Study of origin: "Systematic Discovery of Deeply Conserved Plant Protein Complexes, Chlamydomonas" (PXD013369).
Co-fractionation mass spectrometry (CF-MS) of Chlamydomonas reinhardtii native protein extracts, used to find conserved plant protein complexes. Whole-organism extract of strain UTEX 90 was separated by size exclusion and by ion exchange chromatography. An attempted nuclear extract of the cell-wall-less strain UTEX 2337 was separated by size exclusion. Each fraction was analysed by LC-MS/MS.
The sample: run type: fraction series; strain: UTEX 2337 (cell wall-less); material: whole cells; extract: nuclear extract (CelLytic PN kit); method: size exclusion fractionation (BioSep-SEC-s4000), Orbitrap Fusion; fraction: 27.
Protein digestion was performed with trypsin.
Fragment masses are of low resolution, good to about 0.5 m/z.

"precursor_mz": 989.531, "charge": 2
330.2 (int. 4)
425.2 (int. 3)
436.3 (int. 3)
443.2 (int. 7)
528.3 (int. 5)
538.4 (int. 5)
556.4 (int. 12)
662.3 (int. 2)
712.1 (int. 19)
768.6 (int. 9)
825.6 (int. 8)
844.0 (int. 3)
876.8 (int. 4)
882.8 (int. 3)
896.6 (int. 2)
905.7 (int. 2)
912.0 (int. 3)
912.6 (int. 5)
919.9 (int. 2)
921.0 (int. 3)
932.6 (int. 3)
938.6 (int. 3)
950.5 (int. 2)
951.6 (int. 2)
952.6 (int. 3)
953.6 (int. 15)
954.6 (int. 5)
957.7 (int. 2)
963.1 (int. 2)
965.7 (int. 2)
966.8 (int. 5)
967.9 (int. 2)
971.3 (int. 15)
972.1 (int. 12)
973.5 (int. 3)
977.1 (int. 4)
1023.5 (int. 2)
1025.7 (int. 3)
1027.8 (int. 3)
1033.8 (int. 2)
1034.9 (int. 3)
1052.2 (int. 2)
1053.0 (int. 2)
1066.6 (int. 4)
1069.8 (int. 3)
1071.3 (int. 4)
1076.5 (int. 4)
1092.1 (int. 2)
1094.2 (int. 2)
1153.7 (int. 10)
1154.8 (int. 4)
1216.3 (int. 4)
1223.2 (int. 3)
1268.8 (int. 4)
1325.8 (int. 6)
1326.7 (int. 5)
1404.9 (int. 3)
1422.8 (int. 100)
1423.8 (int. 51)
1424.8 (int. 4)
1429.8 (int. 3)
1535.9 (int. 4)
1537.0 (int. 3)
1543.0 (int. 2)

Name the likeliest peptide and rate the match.
ILSELPGDSLGAYIISMAK (secure, 99%)

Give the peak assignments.
y4 = 436.3 | b4 = 443.2 | a5 = 528.3 | b5-18 = 538.4 | b5 = 556.4 | y6 = 662.3 | y14^2 = 712.1 | y15^2 = 768.6 | y8 = 896.6 | b9 = 912.6 | y9 = 953.6 | y9 M+1 = 954.6 | b10 = 1025.7 | y10 = 1066.6 | y11 or b12 = 1153.7 | y12 = 1268.8 | y13 = 1325.8 | y13 M+1 = 1326.7 | y14 = 1422.8 | y14 M+1 = 1423.8 | b14 = 1429.8 | y15 = 1535.9 | y15 M+1 = 1537.0 | b15 = 1543.0

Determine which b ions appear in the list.
b4, b5, b9, b10, b14 and b15.